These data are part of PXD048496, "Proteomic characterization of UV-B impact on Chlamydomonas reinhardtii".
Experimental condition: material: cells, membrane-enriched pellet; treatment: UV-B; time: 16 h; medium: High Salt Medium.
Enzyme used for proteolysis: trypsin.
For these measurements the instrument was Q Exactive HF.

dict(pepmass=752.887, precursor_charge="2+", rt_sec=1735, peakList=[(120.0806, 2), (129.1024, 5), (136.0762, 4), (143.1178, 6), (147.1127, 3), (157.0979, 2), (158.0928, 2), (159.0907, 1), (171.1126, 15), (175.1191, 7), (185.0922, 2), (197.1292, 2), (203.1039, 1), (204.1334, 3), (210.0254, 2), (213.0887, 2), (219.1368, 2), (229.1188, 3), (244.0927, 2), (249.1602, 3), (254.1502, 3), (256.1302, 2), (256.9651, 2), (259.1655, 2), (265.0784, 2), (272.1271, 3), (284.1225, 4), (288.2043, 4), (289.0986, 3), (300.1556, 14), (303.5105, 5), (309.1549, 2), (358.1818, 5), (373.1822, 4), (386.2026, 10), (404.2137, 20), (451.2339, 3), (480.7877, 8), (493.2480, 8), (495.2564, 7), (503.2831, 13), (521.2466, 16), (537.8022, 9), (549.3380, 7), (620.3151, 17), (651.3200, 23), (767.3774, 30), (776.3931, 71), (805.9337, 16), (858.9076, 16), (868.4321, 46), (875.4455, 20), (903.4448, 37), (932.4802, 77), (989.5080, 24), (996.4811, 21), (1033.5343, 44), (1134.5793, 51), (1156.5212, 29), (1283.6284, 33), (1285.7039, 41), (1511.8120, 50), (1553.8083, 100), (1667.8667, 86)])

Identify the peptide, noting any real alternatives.
* VAEATTGVSWVEAGK, 99%

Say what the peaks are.
129.10 -> y1-H2O, 143.12 -> a2, 147.11 -> y1, 159.09 -> imm. W, 171.11 -> b2, 204.13 -> y2, 300.16 -> b3, 386.20 -> y4-H2O, 404.21 -> y4, 503.28 -> y5, 776.39 -> y7, 932.48 -> y9, 1033.53 -> y10, 1134.58 -> y11, 1283.63 -> b13-H2O

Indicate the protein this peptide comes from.
Chlorophyll a-b binding protein CP29 (Lhcb4, Q93WD2), residues 153 to 167.

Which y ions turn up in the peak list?
y1, y2, y4, y5, y7, y9, y10 and y11.

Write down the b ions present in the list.
b2 and b3.

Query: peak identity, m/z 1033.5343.
mz=1033.5343; ion=y10; description=the last 10 residues (TGVSWVEAGK), charge 1+